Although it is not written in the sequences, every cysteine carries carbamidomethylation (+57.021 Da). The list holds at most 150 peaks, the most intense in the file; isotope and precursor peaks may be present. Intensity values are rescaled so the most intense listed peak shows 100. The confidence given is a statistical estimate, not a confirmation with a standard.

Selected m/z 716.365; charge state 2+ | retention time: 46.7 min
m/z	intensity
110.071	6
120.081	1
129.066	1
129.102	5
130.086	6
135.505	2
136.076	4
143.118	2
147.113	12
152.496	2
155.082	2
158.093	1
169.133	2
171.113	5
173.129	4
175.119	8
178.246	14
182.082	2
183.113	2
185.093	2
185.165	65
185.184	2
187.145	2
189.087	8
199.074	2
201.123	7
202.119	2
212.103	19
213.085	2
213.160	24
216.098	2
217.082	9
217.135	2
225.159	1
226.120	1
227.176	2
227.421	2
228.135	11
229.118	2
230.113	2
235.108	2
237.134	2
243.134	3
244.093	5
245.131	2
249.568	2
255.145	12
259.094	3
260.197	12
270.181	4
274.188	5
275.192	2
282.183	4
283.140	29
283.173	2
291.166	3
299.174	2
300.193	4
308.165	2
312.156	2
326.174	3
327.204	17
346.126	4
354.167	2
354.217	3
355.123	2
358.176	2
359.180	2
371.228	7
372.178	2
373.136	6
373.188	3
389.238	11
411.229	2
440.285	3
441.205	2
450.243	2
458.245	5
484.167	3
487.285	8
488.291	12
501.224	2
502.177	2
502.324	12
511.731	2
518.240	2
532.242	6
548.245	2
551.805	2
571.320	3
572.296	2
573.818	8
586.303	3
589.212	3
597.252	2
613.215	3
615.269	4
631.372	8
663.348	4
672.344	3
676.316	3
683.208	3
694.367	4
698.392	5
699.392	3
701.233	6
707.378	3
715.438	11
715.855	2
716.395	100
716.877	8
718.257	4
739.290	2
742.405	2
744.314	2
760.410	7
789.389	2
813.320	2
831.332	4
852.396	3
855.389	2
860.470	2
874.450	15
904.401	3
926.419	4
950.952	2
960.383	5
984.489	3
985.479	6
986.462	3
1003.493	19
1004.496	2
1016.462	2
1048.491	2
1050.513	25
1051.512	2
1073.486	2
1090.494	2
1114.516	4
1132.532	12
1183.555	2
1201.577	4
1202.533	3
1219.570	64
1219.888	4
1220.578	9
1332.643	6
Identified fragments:
- y1, 147.113
- y2, 260.197
- y3, 389.238
- y4, 502.324
- y5, 631.372
- y6, 760.410
- y7, 874.450
- y8, 1003.493
- y9, 1132.532
- y10, 1219.570
- y11, 1332.643
- b2, 213.160
- b3, 300.193
- y1-H2O, 129.102
- y1-NH3, 130.086
- y3-H2O, 371.228
- y6-H2O, 742.405
- y8-H2O, 985.479
- y8-NH3, 986.462
- y9-H2O, 1114.516
- y10-NH3, 1202.533
- b3-H2O, 282.183
- b4-H2O, 411.229
- a2, 185.165
- LS-CO internal, 173.129
- LS-H2O internal, 183.113
- SE-CO internal, 189.087
- SE-H2O internal, 199.074
- LS internal, 201.123
- EN-CO internal, 216.098
- SE internal, 217.082
- EI internal, 243.134
- EN internal, 244.093
- EE internal, 259.094
- SEE internal, 346.126
- EEI-H2O internal, 354.167
- EEN-H2O internal, 355.123
- EEI internal, 372.178
- EEN internal, 373.136
- EENE internal, 502.177
- y8 isotope, 1004.496
- y10 isotope, 1220.578
Top candidate: VLSEENEEIEIK (confidence 0.99)
PTMs: none
Monoisotopic mass: 1430.7141 Da
Matched intensity: 43%
Bonds covered: 11 of 11
Residues whose order the peaks leave open: none

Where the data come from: Sample origin: Moorella thermoacetica ATCC 39073. Experimental condition: strain: ATCC 39073. The protease here was trypsin. MS/MS on Orbitrap Fusion Lumos, fragmentation by HCD.